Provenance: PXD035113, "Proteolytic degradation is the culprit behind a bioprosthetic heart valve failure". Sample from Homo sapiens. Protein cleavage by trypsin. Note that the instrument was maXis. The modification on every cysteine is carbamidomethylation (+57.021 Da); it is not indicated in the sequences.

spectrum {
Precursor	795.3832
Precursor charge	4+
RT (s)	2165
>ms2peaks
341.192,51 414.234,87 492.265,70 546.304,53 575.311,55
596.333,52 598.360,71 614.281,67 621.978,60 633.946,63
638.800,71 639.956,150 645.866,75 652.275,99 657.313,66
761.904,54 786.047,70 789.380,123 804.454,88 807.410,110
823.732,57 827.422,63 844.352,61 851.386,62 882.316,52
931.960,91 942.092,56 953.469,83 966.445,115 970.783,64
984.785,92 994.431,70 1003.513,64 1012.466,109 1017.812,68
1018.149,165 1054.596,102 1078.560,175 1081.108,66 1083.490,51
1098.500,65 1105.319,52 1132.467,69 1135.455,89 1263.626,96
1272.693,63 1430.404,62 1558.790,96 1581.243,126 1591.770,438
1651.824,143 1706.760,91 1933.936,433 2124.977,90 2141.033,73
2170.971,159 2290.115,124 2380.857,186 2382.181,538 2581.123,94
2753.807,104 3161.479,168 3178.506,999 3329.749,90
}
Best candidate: KVADALTNAVAHVDDM[Oxidation]PNALSALSDLHAHK + a calcium ion in place of two protons (+37.947 Da) (site open)
How sure: less likely
Runners-up: KVADALTNAVAHVDDMP[Oxidation]NALSALSDLHAHK with a calcium ion in place of two protons (+37.947 Da); the site is not settled (less likely)
The fragments leave the site open.
Matched peaks under the best match:
b4 414.234
y4 492.265
b12²⁺ 596.333
b6 598.360
b13²⁺ 645.866
y22³⁺ 789.380
y7 807.410
b19²⁺ 994.431
b11 1054.596
y10 1078.560
y20²⁺ 1098.500
b13-H2O 1272.693
y19 2124.977
b21-NH3 2170.971